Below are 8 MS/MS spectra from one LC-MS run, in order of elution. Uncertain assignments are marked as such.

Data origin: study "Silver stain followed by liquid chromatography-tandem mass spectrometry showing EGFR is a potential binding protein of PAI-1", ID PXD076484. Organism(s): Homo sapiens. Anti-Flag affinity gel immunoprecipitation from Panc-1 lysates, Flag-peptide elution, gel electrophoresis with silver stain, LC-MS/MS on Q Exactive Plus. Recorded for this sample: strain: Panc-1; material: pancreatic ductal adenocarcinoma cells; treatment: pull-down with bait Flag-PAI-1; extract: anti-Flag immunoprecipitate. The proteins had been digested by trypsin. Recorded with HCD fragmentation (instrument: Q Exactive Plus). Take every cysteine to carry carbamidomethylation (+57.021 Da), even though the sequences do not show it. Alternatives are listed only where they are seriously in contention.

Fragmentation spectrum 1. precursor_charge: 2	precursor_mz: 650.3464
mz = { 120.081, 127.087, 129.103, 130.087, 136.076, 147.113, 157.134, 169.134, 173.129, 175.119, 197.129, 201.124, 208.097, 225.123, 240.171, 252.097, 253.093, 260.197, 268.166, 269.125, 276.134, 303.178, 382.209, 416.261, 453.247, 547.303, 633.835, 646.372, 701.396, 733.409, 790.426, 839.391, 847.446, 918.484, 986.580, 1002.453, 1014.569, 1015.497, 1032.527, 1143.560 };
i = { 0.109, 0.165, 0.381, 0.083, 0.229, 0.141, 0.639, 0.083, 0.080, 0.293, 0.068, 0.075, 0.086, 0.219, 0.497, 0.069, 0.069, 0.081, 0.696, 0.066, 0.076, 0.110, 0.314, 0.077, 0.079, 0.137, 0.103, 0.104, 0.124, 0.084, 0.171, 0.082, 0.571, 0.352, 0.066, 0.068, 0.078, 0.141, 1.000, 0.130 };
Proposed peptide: [+26.0157]-IQNAGGSVMIQR
Confidence in the match: 0.85
Calculated mass: 1298.6765 Da
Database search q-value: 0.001
Matched peaks: 175.119 [y1], 240.171 [a2], 268.166 [b2], 303.178 [y2], 382.209 [b3], 416.261 [y3], 453.247 [b4], 547.303 [y4], 646.372 [y5], 733.409 [y6], 790.426 [y7], 847.446 [y8], 918.484 [y9], 1015.497 [y10-NH3], 1032.527 [y10], 1143.560 [y11-NH3]

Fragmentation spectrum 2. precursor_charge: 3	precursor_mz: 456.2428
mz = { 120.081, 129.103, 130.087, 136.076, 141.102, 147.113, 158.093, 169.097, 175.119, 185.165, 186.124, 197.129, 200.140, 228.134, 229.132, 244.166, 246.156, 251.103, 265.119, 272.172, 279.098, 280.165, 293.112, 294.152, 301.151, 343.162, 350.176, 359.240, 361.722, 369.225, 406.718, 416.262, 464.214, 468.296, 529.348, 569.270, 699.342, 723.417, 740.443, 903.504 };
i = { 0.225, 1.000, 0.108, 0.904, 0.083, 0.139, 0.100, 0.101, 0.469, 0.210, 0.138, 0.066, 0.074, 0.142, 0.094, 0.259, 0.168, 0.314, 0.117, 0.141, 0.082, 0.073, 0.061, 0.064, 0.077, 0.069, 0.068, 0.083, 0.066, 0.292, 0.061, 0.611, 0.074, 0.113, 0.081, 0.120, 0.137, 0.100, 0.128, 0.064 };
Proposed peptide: GKDYYQT[-18.0106]LGLAR
Confidence in the match: 0.85
Calculated mass: 1365.7041 Da
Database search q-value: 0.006
Matched peaks: 136.076 [imm Y], 158.093 [y1-NH3], 169.097 [b2-NH3], 175.119 [y1], 186.124 [b2], 197.129 [int(T[-18.0106]L)], 229.132 [y2-NH3], 246.156 [y2], 251.103 [int(DY-CO)], 279.098 [int(DY)], 301.151 [b3], 359.240 [y3], 361.722 [y7-H2O 2+], 416.262 [y4], 464.214 [b4], 529.348 [y5], 723.417 [y7-NH3], 740.443 [y7], 903.504 [y8]

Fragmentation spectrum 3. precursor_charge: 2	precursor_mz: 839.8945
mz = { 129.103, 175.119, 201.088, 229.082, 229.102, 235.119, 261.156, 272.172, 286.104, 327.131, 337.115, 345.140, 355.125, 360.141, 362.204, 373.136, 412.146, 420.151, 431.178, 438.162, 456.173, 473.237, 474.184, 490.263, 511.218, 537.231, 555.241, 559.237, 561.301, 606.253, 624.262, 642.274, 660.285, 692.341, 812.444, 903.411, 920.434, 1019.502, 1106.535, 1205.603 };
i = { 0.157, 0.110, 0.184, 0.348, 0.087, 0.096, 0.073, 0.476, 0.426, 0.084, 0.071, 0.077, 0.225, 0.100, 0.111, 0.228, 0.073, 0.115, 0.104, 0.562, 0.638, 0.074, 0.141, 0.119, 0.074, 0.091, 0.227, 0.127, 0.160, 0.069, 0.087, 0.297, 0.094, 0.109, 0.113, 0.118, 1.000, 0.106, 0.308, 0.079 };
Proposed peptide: [+26.0157]-SDGSTVSVPMMAQTNK
Confidence in the match: 0.90
Calculated mass: 1677.7702 Da
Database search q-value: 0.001
Matched peaks: 129.103 [y1-H2O], 201.088 [a2], 229.082 [b2], 229.102 [int(PM)], 261.156 [y2], 286.104 [b3], 345.140 [a4], 355.125 [b4-H2O], 360.141 [int(PMM)], 362.204 [y3], 373.136 [b4], 431.178 [int(PMMA)], 456.173 [b5-H2O], 473.237 [y4-NH3], 474.184 [b5], 490.263 [y4], 555.241 [b6-H2O], 559.237 [int(PMMAQ)], 561.301 [y5], 642.274 [b7-H2O], 660.285 [b7], 692.341 [y6], 903.411 [y8-NH3], 920.434 [y8], 1019.502 [y9], 1106.535 [y10], 1205.603 [y11]

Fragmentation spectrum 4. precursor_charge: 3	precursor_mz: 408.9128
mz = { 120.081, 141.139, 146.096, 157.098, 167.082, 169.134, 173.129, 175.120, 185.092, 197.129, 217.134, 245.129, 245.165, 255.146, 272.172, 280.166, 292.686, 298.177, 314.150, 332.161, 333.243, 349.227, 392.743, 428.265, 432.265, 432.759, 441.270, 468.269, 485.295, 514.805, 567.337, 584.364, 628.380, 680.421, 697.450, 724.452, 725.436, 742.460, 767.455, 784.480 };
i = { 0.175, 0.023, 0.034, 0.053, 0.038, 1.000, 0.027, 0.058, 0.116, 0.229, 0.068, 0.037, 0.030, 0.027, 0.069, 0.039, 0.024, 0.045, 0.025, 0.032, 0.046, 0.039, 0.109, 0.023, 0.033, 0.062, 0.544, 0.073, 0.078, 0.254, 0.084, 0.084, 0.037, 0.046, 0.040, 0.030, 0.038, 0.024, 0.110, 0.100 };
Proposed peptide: SHSSKRIRPR isolated at M+1
Confidence in the match: 0.25
Alternatives: SHSKSRIRPR isolated at M+1 (0.05)
Two adjacent residues could be the other way round.
Matched peaks (best match): 175.120 [y1], 255.146 [y2-NH3], 272.172 [y2], 349.227 [y5 2+], 428.265 [y3], 468.269 [b8-NH3 2+], 680.421 [y5-NH3], 697.450 [y5]

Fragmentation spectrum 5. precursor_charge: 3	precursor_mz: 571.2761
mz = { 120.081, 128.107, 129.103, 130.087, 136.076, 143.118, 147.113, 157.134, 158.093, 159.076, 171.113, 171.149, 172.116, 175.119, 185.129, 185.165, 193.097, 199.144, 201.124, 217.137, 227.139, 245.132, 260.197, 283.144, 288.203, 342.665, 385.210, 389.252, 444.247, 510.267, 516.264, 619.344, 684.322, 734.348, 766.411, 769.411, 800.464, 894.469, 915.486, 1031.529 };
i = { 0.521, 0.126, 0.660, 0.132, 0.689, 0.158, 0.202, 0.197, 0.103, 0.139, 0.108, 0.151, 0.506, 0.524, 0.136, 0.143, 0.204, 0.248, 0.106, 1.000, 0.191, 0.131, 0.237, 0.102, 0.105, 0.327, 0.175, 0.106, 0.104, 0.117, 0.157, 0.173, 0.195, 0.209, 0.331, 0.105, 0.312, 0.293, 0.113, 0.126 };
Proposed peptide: MLGYTDHQFTELTR
Confidence in the match: 0.99
Calculated mass: 1710.8036 Da
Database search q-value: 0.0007
Specificity: one end was not made by the enzyme
Matched peaks: 120.081 [imm F], 136.076 [imm Y], 143.118 [int(LG-CO)], 158.093 [y1-NH3], 171.113 [int(LG)], 175.119 [y1], 217.137 [a2], 245.132 [b2], 389.252 [y3], 516.264 [y8 2+], 619.344 [y5], 734.348 [y12 2+], 766.411 [y6], 894.469 [y7], 1031.529 [y8]

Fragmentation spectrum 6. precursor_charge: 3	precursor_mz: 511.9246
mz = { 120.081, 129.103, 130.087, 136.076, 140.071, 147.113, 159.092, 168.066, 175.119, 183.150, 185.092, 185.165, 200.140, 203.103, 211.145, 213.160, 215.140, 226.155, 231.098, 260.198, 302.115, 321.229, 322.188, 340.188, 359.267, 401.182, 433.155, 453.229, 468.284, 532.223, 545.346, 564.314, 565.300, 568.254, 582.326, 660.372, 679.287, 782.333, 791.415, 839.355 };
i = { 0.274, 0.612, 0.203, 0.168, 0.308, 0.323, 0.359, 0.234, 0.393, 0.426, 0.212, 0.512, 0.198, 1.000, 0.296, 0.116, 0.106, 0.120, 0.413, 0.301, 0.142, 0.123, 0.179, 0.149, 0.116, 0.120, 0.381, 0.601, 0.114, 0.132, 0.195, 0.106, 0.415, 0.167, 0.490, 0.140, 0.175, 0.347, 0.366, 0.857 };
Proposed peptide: KPLENLGMT[-18.0106]DMFR
Confidence in the match: 0.85
Calculated mass: 1532.7480 Da
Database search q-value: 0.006
Matched peaks: 120.081 [imm F], 175.119 [y1], 226.155 [b2], 321.229 [b3-H2O], 322.188 [y2], 340.188 [int(PLE)], 453.229 [y3], 468.284 [b4], 564.314 [b5-H2O], 565.300 [b5-NH3], 568.254 [y4], 582.326 [b5], 782.333 [y6], 839.355 [y7]

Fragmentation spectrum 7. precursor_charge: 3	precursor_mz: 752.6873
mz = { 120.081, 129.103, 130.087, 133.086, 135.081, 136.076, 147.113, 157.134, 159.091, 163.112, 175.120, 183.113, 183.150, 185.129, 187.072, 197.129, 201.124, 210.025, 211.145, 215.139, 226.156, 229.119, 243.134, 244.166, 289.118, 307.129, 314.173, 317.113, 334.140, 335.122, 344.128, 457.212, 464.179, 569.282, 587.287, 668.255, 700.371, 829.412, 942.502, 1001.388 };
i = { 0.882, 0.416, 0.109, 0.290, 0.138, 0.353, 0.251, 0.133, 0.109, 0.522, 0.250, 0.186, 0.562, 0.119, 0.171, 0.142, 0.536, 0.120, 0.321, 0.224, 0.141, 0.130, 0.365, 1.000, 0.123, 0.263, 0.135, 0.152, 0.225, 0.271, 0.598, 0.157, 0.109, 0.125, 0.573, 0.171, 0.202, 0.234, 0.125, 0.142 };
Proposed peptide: [+42.0106]-EYFGEFGEIEAIELPMDPK
Confidence in the match: 0.80
Matched peaks: 120.081 [imm F], 129.103 [y1-H2O], 130.087 [y1-NH3], 136.076 [imm Y], 147.113 [y1], 157.134 [int(AI-CO)], 183.150 [int(LP-CO)], 185.129 [int(AI)], 187.072 [int(GE)], 211.145 [int(LP)], 215.139 [int(EI-CO)], 226.156 [y2-H2O], 243.134 [int(EI)], 244.166 [y2], 307.129 [a2], 314.173 [int(IEA)], 317.113 [b2-H2O], 334.140 [int(FGE)], 335.122 [b2], 344.128 [int(PMD)], 457.212 [int(LPMD)], 464.179 [b3-H2O], 569.282 [y5-H2O], 587.287 [y5], 668.255 [b5], 700.371 [y6], 829.412 [y7], 942.502 [y8], 1001.388 [b8]

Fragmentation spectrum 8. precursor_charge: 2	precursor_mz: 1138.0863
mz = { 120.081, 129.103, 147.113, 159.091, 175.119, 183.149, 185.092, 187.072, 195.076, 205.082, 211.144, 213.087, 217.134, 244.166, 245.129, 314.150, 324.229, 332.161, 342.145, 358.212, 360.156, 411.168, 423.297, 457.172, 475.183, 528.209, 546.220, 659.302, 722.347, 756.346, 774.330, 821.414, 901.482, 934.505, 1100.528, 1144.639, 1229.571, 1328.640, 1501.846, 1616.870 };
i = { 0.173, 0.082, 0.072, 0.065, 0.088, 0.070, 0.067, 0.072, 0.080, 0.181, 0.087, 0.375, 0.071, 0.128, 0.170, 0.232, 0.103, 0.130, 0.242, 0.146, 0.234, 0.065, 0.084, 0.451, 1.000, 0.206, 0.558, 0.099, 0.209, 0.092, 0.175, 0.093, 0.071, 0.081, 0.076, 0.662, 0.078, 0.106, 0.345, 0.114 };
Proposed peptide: [+26.0157]-EGFDALDPFIPILVSNYNPK
Confidence in the match: 0.85
Calculated mass: 2274.1572 Da
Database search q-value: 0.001
Matched peaks: 120.081 [imm F], 129.103 [y1-H2O], 147.113 [y1], 183.149 [int(IP-CO)], 185.092 [a2], 187.072 [int(DA)], 195.076 [b2-H2O], 211.144 [int(IP)], 213.087 [b2], 217.134 [int(PF-CO)], 244.166 [y2], 245.129 [int(PF)], 324.229 [int(IPI)], 332.161 [a3], 342.145 [b3-H2O], 358.212 [y3], 360.156 [b3], 423.297 [int(PILV)], 457.172 [b4-H2O], 475.183 [b4], 528.209 [b5-H2O], 546.220 [b5], 659.302 [b6], 722.347 [y6], 774.330 [b7], 821.414 [y7], 934.505 [y8], 1144.639 [y10], 1501.846 [y13], 1616.870 [y14]